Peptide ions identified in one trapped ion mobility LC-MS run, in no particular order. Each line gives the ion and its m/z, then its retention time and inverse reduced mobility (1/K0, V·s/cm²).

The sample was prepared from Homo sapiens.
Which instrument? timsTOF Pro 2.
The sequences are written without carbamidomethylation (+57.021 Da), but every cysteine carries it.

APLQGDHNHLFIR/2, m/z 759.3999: 40.4 min, 1/K0 1.033
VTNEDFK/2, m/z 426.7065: 14.9 min, 1/K0 0.749
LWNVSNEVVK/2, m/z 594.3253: 59.4 min, 1/K0 0.893
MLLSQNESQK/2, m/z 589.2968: 27.1 min, 1/K0 0.883
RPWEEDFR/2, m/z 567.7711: 36.0 min, 1/K0 0.886
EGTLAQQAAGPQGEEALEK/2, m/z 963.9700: 44.3 min, 1/K0 1.123
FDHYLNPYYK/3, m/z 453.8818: 47.7 min, 1/K0 0.749
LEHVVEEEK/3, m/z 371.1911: 14.7 min, 1/K0 0.725
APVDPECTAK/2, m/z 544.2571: 18.5 min, 1/K0 0.858
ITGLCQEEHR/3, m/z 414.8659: 18.6 min, 1/K0 0.709
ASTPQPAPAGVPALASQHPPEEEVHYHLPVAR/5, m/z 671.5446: 67.1 min, 1/K0 0.944
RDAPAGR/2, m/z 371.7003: 3.8 min, 1/K0 0.748
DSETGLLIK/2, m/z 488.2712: 52.5 min, 1/K0 0.810
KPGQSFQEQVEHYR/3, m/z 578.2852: 30.6 min, 1/K0 0.855
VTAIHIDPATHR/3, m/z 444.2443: 29.5 min, 1/K0 0.742
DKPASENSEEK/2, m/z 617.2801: 7.3 min, 1/K0 0.868
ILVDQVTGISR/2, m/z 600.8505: 61.9 min, 1/K0 0.893
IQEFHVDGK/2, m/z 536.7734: 27.8 min, 1/K0 0.847
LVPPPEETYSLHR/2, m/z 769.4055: 48.5 min, 1/K0 1.016
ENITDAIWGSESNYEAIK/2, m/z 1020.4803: 84.7 min, 1/K0 1.145
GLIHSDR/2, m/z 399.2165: 11.1 min, 1/K0 0.769
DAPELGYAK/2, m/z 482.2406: 35.1 min, 1/K0 0.806
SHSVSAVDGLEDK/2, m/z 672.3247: 26.7 min, 1/K0 0.932
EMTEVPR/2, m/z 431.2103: 22.3 min, 1/K0 0.802
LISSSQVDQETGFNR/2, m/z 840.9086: 48.5 min, 1/K0 1.036
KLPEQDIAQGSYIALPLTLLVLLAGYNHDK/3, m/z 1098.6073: 105.5 min, 1/K0 1.306